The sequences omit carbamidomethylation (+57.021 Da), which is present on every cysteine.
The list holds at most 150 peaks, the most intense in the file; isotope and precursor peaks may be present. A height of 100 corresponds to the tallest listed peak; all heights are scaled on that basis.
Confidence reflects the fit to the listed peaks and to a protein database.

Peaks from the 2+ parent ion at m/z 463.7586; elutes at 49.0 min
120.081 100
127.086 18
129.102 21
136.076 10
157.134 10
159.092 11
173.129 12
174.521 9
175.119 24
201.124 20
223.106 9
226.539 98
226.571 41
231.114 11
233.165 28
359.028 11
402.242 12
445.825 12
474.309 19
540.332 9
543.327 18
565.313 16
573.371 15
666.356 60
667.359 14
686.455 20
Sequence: LFTYLNR [95%]
PTMs: none
Elemental formula: C44H67N11O11
Error: +0.5 ppm
Explained intensity: 42%
Backbone bonds with an ion: 4 of 6
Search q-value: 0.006
Observed mass: 925.503 Da
Assignments:
- 120.081: imm(F)
- 666.356: y5
- 233.165: a2
- 175.119: y1
- 565.313: y4
- 667.359: y5 M+1
- 402.242: y3
- 136.076: imm(Y)

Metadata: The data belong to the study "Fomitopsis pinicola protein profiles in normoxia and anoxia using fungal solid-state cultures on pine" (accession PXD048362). The sample originates from Fomitopsis pinicola. Protease for the digest: trypsin. Instrument | Orbitrap Exploris 480.